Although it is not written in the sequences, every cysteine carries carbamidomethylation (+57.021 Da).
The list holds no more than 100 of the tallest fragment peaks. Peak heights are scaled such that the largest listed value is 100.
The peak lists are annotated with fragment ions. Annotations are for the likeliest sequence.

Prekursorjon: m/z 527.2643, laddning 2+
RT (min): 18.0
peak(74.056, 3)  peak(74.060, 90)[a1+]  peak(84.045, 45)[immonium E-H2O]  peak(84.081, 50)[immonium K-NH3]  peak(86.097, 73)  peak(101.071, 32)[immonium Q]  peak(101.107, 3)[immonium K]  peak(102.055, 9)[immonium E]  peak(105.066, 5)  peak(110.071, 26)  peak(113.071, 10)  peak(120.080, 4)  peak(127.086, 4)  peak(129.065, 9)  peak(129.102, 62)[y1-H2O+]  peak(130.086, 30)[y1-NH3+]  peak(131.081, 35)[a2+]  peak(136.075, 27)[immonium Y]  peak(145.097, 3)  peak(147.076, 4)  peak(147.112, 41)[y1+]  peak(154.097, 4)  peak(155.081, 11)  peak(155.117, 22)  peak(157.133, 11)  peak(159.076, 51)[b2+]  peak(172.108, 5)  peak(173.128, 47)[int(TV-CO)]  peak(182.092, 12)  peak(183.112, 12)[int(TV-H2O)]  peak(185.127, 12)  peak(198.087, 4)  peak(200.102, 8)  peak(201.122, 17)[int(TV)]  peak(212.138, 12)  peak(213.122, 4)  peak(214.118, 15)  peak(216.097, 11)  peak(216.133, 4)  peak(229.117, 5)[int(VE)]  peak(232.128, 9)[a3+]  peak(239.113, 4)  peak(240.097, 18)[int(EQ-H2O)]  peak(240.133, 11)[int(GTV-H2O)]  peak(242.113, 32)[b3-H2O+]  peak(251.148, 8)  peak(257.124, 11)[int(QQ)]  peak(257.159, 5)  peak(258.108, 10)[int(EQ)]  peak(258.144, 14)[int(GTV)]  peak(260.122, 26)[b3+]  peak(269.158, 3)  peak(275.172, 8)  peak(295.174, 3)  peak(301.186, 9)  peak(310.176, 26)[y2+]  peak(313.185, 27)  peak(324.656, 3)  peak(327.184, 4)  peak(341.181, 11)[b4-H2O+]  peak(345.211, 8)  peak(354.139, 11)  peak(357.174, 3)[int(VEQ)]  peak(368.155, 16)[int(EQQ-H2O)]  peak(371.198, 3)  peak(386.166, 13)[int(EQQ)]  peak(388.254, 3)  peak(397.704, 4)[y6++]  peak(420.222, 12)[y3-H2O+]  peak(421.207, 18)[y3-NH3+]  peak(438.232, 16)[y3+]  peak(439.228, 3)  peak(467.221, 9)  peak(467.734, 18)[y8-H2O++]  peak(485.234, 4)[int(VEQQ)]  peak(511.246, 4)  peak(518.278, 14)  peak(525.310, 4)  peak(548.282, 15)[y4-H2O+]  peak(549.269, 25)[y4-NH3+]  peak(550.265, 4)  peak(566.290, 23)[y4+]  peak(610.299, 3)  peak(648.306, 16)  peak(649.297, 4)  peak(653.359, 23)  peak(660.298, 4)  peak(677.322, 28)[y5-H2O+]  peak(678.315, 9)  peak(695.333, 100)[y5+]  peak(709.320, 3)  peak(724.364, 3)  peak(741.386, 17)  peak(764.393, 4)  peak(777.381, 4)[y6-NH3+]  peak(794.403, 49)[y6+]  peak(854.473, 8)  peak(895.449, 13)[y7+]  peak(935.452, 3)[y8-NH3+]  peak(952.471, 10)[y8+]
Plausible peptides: {"TGTVEQQYK": "99%"}
PTMs: none
Formula: C45H72N12O17
Calculated monoisotopic mass: 1052.5138 Da
Bonds covered: 8 of 8
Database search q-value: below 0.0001
Source protein: SLC39A13 (MEDL_54145, A0A8S3UEK4)
Protein positions: 140-148
Order not fixed by the main ion series: none
Looks chimeric with: QAISEHIQK [z=2] - b2+ (200.102); y2+ (275.172); b3+ (313.185); y3+ (388.254); y4+ (525.310); y6+ (741.386); y7+ (854.473)

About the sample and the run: Material from Mytilus edulis was analysed. The sample: material: digestive gland mitochondria; extract: phosphoprotein enrichment; treatment: hypoxia-reoxygenation (10 min anoxia, 15 min reoxygenation). The digestion used trypsin. Analysis was carried out on Q Exactive.